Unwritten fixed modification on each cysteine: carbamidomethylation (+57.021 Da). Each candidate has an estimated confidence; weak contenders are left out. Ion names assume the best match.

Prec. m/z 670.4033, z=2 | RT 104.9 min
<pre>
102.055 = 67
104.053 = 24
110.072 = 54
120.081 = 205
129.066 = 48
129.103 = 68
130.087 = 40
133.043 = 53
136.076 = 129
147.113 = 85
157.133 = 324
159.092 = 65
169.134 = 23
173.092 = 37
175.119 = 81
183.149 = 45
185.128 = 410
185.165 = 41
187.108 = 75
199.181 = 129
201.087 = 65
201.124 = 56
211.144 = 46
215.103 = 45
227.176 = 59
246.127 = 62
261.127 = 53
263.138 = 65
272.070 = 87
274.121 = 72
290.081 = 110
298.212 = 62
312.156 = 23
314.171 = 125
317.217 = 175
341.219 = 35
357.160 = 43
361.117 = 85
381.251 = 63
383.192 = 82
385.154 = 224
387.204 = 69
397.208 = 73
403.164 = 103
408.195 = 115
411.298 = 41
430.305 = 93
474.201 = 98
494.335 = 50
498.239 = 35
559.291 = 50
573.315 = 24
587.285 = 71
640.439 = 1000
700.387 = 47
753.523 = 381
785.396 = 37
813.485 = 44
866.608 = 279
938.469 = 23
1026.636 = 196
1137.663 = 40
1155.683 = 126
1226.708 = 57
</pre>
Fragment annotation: y(1) at 147.113; y(3) at 317.217; y(4) at 430.305; y(6) at 640.439; y(7) at 753.523; y(8) at 866.608; y(9) at 1026.636; y(10) at 1155.683; y(11) at 1226.708; b(2) at 185.128; b(3) at 314.171; b(4) at 474.201; b(5) at 587.285; y(1)-H2O at 129.103; y(1)-NH3 at 130.087; y(10)-H2O at 1137.663; a(2) at 157.133; a(5) at 559.291; internal AE-CO at 173.092; internal IP-CO at 183.149; internal LI-CO at 199.181; internal AE at 201.087; internal IP at 211.144; internal LI at 227.176; internal CL-CO at 246.127; internal EC-H2O at 272.070; internal CL at 274.121; internal EC at 290.081; internal AEC at 361.117; internal PLIG at 381.251; internal ECL-H2O at 385.154; internal CLI at 387.204; internal ECL at 403.164; internal PLIGL at 494.335; imm E at 102.055; imm C(cam) at 133.043
Sequence: LAECLIPLIGLK
Posterior probability: 99%
Competing matches: none
Mods: only the fixed ones
Elemental formula: C62H110N14O16S
Monoisotopic mass: 1338.7945 Da
Precursor error: -1.8 ppm
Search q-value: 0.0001
Precursor neutral mass: 1338.792 Da

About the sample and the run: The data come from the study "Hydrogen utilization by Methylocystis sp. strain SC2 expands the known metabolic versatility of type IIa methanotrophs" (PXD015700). The sample was prepared from Methylocystis hydrogenophila. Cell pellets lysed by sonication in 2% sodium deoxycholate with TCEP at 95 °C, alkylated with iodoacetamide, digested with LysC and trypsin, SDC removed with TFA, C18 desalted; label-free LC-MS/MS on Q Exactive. Recorded for this sample: strain: SC2; material: cells. Peptides were generated by digestion with trypsin. MS/MS acquired on Q Exactive.